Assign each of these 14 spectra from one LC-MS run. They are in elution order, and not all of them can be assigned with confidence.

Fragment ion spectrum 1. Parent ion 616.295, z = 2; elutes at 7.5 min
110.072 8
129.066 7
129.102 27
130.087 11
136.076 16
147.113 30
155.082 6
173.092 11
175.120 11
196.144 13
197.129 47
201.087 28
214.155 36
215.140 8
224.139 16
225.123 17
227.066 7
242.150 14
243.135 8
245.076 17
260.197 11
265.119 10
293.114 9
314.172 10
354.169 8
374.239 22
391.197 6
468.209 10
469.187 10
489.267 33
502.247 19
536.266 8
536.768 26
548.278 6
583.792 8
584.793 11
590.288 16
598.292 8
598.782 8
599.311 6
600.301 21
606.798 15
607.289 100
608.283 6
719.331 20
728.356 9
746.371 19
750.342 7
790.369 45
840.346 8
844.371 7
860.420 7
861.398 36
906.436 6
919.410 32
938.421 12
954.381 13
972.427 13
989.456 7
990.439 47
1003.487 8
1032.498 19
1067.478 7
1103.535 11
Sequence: QLEDEQN(+0.98)NLK (high); QLEDEQNN(+0.98)LK (very low)
Same sequence; the site is what is uncertain.
Elemental formula: C50H82N14O22
Intensity explained: 53%
Cleavages seen: 8 of 9
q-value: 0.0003
Order taken from the database: E5-Q6
Labelled peaks, assuming the first: 607.29: precursor-H2O++, 990.44: y8, 861.40: y7, 214.16: a2, 489.27: y4, 147.11: y1, 129.10: y1-H2O, 374.24: y3, 600.30: y5-NH3, 746.37: y6, 225.12: b2-NH3, 245.08: int. ED, 224.14: b2-H2O, 242.15: b2, 954.38: b8-H2O, 972.43: y8-H2O, 130.09: y1-NH3, 260.20: y2, 1103.54: y9, 468.21: b4-H2O, 728.36: y6-H2O, 243.14: int. LE, 354.17: b3-NH3, 840.35: b7-H2O, 215.14: int. LE-CO, 227.07: int. ED-H2O, 844.37: y7-NH3

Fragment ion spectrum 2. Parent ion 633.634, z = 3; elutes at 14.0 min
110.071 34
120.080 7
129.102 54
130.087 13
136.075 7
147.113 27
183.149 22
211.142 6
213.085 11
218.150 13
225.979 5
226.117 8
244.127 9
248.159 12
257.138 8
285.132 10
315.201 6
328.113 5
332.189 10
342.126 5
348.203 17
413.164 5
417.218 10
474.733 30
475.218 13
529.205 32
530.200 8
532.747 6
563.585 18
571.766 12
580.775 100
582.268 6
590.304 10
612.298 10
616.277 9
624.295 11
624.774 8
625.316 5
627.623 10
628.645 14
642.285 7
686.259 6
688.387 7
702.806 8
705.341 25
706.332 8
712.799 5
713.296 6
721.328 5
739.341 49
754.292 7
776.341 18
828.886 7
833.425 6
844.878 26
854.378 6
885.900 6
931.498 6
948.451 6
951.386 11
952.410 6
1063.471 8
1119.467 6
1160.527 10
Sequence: PLHFEDPDDKDDVQTK (very high)
Elemental formula: C82H123N21O31
Intensity explained: 74%
Cleavages seen: 12 of 15
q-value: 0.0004
Order taken from the database: P1-L2, E5-D6, V13-Q14
Labelled peaks: 580.78: y10++, 129.10: y1-H2O, 739.34: b6, 110.07: immonium H, 529.21: int. HFED, 474.73: y8++, 147.11: y1, 844.88: y14++, 705.34: y6, 183.15: a2, 776.34: y13++, 563.59: y14+++, 348.20: b3, 130.09: y1-NH3, 248.16: y2, 571.77: y10-H2O++, 213.09: int. DP, 627.62: precursor-H2O+++, 590.30: y5, 417.22: y7++, 1160.53: y10, 285.13: int. HF, 244.13: int. DK, 702.81: y12++, 1063.47: y9, 257.14: int. HF-CO, 120.08: immonium F, 211.14: b2, 833.43: y7, 713.30: b12++ M+1, 686.26: int. PDDKDD, 948.45: y8, 342.13: int. EDP, 712.80: b12++, 721.33: b6-H2O, 328.11: int. DPD

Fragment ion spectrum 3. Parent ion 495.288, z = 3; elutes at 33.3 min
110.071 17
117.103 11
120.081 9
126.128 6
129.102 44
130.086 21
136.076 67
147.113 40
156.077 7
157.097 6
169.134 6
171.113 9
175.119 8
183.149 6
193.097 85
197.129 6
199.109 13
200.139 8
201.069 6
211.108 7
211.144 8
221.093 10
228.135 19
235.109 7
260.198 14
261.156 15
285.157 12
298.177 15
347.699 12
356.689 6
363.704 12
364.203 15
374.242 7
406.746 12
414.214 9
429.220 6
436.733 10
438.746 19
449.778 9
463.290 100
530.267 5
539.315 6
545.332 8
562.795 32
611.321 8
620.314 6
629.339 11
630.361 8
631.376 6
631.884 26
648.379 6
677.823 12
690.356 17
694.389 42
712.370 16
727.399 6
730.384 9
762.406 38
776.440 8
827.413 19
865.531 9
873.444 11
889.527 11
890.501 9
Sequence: GYGVQIHQIIINK via the M+1 peak (moderate)
Labelled peaks: 193.10: a2, 136.08: immonium Y, 129.10: y1-H2O, 147.11: y1, 631.88: y11++, 130.09: y1-NH3, 110.07: immonium H, 261.16: y2, 285.16: int. GVQ, 221.09: b2, 865.53: y7, 545.33: y9-NH3++, 374.24: y3

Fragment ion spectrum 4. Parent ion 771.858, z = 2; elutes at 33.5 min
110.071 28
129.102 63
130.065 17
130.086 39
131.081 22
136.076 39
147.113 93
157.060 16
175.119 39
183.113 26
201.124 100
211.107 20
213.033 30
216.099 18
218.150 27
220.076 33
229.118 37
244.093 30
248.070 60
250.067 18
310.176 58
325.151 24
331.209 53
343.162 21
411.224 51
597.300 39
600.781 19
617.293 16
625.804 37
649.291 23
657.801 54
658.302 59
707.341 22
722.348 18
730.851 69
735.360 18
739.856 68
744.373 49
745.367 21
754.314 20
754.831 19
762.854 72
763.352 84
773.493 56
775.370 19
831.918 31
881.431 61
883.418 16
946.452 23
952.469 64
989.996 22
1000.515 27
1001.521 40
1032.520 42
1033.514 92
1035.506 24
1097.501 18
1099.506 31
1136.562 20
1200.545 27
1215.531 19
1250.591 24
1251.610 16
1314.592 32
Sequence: EVNTM(+15.99)AHFWTYK (very high)
Elemental formula: C71H99N17O20S
Intensity explained: 59%
Cleavages seen: 11 of 11
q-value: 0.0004
Order taken from the database: none
Labelled peaks: 201.12: a2, 147.11: y1, 763.35: precursor-NH3++, 762.85: precursor-H2O++, 739.86: precursor-CH4SO++, 952.47: y7, 129.10: y1-H2O, 881.43: y6, 658.30: y10++ M+1, 310.18: y2, 657.80: y10++, 411.22: y3, 744.37: y5, 130.09: y1-NH3, 597.30: y4, 136.08: immonium Y, 229.12: b2, 625.80: y10-CH4SO++, 1314.59: y10, 1099.51: y8, 110.07: immonium H, 1200.55: y9, 325.15: b3-H2O, 1250.59: y10-CH4SO, 1035.51: y8-CH4SO, 649.29: y10-NH3++, 707.34: y11++, 343.16: b3, 211.11: b2-H2O, 1215.53: b10-H2O, 600.78: y9++, 216.10: int. NT

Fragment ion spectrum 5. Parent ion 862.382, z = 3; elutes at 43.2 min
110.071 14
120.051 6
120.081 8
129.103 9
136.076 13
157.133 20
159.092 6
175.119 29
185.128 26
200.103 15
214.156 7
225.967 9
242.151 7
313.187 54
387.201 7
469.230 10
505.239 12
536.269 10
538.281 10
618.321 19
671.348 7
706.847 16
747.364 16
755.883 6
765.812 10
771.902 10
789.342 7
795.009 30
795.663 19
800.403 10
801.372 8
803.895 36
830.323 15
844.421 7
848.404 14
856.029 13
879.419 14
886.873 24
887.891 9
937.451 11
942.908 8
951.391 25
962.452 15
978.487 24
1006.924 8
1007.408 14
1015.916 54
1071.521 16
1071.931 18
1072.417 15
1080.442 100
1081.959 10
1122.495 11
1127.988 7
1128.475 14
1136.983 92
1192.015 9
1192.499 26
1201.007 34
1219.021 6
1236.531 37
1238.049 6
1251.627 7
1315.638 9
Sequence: IAQLEEELEEEQC(+57.02)NTELTNDR, carrying a sodium ion in place of a proton (+21.982 Da) at an undetermined site (high)
Labelled peaks: 1080.44: y17++, 1136.98: y18++, 1015.92: y16++, 313.19: b3, 1236.53: y20++, 1201.01: y19++, 175.12: y1, 1192.50: y19-NH3++, 185.13: b2, 951.39: y15++, 886.87: y14++, 157.13: a2, 618.32: y5, 1071.93: y17-NH3++, 747.36: y6, 200.10: int. AQ, 962.45: y8, 830.32: y13++, 1128.48: y18-NH3++, 848.40: y7, 1007.41: y16-NH3++, 505.24: y4, 1122.50: y9, 765.81: y12++, 538.28: b5-NH3, 1192.02: y19-H2O++, 1006.92: y16-H2O++, 1127.99: y18-H2O++, 242.15: int. QL, 214.16: int. QL-CO

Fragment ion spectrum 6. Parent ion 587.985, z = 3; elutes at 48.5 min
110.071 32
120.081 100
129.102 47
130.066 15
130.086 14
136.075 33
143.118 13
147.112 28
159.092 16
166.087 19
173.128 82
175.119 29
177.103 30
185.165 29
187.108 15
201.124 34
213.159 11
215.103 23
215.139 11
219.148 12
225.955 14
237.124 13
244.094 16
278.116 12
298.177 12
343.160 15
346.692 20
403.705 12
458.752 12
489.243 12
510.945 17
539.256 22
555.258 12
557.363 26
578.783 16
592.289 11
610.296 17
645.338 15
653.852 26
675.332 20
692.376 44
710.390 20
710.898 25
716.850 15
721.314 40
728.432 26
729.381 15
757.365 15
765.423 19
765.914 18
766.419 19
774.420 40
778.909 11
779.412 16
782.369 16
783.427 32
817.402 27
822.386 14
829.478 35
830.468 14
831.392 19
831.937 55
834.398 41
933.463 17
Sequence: VDQIQDIVTGNPTVIK with a sodium ion in place of a proton (+21.982 Da) (unlocalised) (high)
Labelled peaks: 831.94: y15++, 129.10: y1-H2O, 834.40: b7, 774.42: y14++, 721.31: b6, 829.48: y8, 147.11: y1, 557.36: y5, 653.85: y12++, 728.43: y7, 710.90: y13++ M+1, 215.10: b2, 710.39: y13++, 766.42: y14-NH3++ M+1, 765.42: y14-H2O++, 765.91: y14-NH3++, 933.46: b8, 645.34: y12-NH3++, 187.11: a2, 343.16: b3, 130.09: y1-NH3, 298.18: int. PTV

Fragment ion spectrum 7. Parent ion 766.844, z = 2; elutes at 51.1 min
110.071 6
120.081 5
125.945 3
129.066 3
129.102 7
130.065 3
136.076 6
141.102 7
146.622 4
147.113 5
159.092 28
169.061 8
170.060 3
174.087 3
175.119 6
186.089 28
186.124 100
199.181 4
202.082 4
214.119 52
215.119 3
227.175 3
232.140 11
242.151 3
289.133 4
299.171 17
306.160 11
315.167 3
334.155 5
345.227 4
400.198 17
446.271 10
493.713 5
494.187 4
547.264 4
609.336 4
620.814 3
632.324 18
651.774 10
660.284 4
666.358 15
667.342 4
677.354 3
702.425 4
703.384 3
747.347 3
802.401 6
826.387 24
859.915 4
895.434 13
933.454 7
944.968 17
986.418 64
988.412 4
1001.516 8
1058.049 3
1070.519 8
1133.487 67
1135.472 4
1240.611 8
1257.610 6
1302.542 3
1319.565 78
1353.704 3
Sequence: (+57.02)-GVWFC(+57.02)C(+57.02)GYTLGR (moderate)
Labelled peaks: 186.12: a2, 1319.57: y10, 1133.49: y9, 986.42: y8, 214.12: b2, 159.09: immonium W, 826.39: y7, 400.20: b3, 666.36: y6, 306.16: int. WF-CO, 232.14: y2, 651.77: y10-NH3++, 446.27: y4, 136.08: immonium Y, 175.12: y1, 334.16: int. WF, 493.71: y8++, 120.08: immonium F, 547.26: b4, 345.23: y3, 609.34: y5, 494.19: int. WFC(+57.02), 660.28: y10++, 1302.54: y10-NH3

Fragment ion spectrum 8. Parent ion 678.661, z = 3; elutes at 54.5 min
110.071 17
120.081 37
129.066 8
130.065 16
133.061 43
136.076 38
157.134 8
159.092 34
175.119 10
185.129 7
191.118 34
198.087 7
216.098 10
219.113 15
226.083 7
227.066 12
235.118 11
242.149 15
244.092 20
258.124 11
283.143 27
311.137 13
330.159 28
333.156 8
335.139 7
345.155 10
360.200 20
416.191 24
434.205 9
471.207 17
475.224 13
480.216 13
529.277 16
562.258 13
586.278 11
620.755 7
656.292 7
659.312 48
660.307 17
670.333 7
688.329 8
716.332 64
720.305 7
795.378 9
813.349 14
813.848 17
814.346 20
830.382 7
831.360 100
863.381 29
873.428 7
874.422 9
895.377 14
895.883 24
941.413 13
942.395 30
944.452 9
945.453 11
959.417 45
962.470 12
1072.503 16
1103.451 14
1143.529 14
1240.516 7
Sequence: AFNTLSAWALQN(+0.98)GPSDANR (very high)
Elemental formula: C88H132N26O30
Intensity explained: 65%
Cleavages seen: 13 of 18
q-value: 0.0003
Order taken from the database: A1-F2, L5-W8, A17-N18
Labelled peaks: 831.36: y8, 716.33: y7, 659.31: y6, 959.42: y9, 120.08: immonium F, 159.09: immonium W, 191.12: a2, 942.40: y9-NH3, 330.16: y6++, 416.19: int. SAWA, 360.20: y3, 244.09: int. QN(+0.98), 471.21: y9-H2O++, 529.28: b5-H2O, 1072.50: y10, 219.11: b2, 242.15: int. LQ, 813.35: y8-H2O, 1143.53: y11, 941.41: y9-H2O, 475.22: y4, 562.26: y5, 480.22: y9++, 962.47: b9, 945.45: b9-NH3, 258.12: int. AW, 345.16: int. SAW, 216.10: int. NT, 175.12: y1, 434.21: b4, 157.13: int. AL-CO, 688.33: b7-NH3, 333.16: b3, 873.43: b8-H2O, 185.13: int. AL, 198.09: int. NT-H2O

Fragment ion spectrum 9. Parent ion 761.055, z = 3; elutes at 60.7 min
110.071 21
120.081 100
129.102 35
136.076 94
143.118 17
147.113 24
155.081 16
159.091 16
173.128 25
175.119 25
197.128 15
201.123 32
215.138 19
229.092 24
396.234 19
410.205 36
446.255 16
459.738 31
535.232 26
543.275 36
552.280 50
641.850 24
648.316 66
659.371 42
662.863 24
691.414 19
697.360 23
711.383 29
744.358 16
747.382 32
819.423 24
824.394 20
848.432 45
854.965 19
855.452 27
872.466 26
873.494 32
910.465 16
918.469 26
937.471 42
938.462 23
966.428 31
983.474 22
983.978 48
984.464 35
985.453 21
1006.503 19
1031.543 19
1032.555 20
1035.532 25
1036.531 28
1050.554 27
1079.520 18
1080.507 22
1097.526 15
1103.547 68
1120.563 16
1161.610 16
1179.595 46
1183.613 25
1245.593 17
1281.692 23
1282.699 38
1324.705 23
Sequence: ALGHSQDTSSIFYNVVNAVEK via the M+2 peak (moderate); ALGHSQDTSSIFYN(+0.98)VVNAVEK via the M+1 peak (very low)
The extra dalton could be deamidation or an isotope peak.
Labelled peaks, assuming the first: 120.08: immonium F, 136.08: immonium Y, 659.37: y6, 543.28: y5-NH3, 129.10: y1-H2O, 966.43: b10-H2O, 1036.53: y9 M+1, 855.45: y8-NH3, 1035.53: y9, 147.11: y1, 1080.51: b11-NH3, 110.07: immonium H, 1079.52: b11-H2O, 446.26: y4, 1097.53: b11

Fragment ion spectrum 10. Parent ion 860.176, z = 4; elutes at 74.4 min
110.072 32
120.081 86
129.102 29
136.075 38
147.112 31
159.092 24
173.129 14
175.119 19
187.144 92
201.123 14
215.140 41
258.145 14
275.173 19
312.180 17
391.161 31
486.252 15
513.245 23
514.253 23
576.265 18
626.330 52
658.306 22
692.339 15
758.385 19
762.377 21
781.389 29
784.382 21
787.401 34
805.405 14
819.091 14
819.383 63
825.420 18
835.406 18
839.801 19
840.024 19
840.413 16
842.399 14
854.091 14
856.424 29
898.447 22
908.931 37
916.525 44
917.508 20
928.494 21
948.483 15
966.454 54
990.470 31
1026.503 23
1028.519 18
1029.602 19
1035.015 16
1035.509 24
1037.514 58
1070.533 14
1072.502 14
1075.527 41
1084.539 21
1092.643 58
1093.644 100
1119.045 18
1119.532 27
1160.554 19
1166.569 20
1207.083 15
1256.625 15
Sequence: KESDFVVHQVTVQ(+0.98)M(+15.99)PFQIEVLFESGSFHR (very low); KESDFVVHQVTVQM(+15.99)PFQ(+0.98)IEVLFESGSFHR (very low)
Labelled peaks, assuming the first: 120.08: immonium F, 819.38: y7, 966.45: y8, 1075.53: y18-H2O++, 787.40: b7-H2O, 110.07: immonium H, 1035.51: y17++ M+1, 1026.50: y17-NH3++, 1084.54: y18++, 175.12: y1, 312.18: y2, 1035.02: y17++, 1070.53: b9, 258.15: b2, 805.41: b7

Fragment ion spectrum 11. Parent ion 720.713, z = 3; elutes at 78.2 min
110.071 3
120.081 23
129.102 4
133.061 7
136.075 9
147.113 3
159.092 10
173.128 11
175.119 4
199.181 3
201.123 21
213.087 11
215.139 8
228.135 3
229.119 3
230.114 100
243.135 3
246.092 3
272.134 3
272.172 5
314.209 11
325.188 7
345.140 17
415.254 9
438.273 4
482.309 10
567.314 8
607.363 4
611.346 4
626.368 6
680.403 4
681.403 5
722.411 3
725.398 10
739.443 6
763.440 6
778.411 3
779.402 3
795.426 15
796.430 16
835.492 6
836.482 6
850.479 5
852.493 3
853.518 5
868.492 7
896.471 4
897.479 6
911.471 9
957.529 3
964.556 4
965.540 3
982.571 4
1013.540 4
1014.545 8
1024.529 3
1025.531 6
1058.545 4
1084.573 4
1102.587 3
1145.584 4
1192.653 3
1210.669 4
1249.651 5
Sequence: RN(+0.98)QLLLEFSFWNEPLPR (high)
Elemental formula: C101H150N26O27
Intensity explained: 25%
Cleavages seen: 12 of 16
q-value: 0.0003
Order taken from the database: R1-N2, Q3-L5, P14-L15
Labelled peaks: 120.08: immonium F, 725.40: y6, 159.09: immonium W, 482.31: y4, 911.47: y7, 868.49: b7, 739.44: b6, 626.37: b5, 850.48: b7-H2O, 272.17: y2, 1249.65: b10, 1145.58: y9, 175.12: y1, 1084.57: b9-H2O, 1058.55: y8, 611.35: y5, 1102.59: b9, 722.41: b6-NH3, 272.13: b2

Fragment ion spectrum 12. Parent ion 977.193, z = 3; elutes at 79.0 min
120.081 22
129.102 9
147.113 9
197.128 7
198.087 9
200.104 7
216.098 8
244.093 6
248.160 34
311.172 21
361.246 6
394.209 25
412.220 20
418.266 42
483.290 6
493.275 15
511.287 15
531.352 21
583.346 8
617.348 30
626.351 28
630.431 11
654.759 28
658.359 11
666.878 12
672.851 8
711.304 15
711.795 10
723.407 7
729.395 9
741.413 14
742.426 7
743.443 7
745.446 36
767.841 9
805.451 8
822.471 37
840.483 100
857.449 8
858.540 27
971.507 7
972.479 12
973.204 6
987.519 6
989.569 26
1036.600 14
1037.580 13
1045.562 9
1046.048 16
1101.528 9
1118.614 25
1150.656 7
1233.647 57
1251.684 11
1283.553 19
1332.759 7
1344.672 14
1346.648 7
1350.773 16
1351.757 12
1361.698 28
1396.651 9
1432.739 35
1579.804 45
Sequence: EKLEQLVPVNTVFAQDEMIDVIGITK (moderate)
Labelled peaks: 840.48: b7, 1233.65: y11, 1579.80: y14, 418.27: y4, 822.47: b7-H2O, 745.45: y7, 1432.74: y13, 248.16: y2, 617.35: b11-H2O++, 626.35: b11++, 1361.70: y12, 858.54: y8, 989.57: y9, 1118.61: y10, 120.08: immonium F, 311.17: int. PVN, 531.35: y5, 412.22: int. PVNT, 1350.77: b12, 511.29: int. PVNTV, 741.41: b6, 1036.60: b9, 1344.67: y12-NH3, 666.88: b12-H2O++, 1251.68: b11, 658.36: int. PVNTVF, 147.11: y1, 129.10: y1-H2O, 198.09: int. NT-H2O, 216.10: int. NT, 197.13: int. VP, 723.41: b6-H2O, 971.51: precursor-NH3+++, 1150.66: b10, 1332.76: b12-H2O, 200.10: int. AQ, 361.25: y3, 244.09: int. QD

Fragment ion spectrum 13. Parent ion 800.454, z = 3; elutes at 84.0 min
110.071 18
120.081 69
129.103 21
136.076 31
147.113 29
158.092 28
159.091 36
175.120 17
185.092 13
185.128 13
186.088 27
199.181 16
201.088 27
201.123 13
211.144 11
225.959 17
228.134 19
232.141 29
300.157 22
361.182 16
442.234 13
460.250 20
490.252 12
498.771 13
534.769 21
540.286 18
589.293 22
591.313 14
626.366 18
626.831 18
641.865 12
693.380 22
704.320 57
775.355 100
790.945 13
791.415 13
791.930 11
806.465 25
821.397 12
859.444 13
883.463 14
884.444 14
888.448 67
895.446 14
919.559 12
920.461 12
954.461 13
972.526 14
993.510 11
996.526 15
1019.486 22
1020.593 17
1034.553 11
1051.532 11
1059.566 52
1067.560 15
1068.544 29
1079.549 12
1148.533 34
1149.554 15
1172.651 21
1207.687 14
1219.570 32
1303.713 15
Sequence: LYVHIPGGNQLWTLIFSGVGVK via the M+1 peak (moderate)
Labelled peaks: 120.08: immonium F, 159.09: immonium W, 136.08: immonium Y, 147.11: y1, 1068.54: b20-NH3++, 806.47: y8, 693.38: y7, 129.10: y1-H2O, 626.37: b5, 110.07: immonium H, 540.29: b10++, 1020.59: y10, 919.56: y9, 1079.55: b10

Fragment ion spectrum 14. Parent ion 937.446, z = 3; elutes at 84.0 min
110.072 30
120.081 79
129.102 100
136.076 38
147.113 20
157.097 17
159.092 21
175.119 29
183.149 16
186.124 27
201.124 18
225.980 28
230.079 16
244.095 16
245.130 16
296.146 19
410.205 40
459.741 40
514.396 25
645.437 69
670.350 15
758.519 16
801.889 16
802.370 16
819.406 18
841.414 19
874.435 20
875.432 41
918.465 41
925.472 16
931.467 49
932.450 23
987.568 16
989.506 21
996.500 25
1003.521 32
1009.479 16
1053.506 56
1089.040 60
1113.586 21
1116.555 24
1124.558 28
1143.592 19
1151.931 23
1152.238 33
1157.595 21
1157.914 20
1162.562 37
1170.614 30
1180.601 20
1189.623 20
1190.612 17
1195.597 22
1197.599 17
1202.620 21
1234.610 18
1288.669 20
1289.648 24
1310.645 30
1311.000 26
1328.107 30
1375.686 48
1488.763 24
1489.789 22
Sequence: GVDNTFADELMELSTAIEH(+57.02)QEYIK (very low); GVDNTFADELMELSTAIEHQE(+57.02)YIK (very low)
Same sequence; the site is what is uncertain.
Labelled peaks, assuming the first: 129.10: a2, 120.08: immonium F, 1089.04: y18++, 1053.51: y17++, 931.47: y15++, 1375.69: y11, 136.08: immonium Y, 1162.56: y19++, 110.07: immonium H, 1116.56: y8, 1488.76: y12, 1288.67: y10, 147.11: y1, 874.44: y6, 157.10: b2

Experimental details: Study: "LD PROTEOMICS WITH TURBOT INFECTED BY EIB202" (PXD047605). The sample originates from Scophthalmus maximus. enzyme=trypsin. MS/MS on Q Exactive HF, fragmentation by HCD.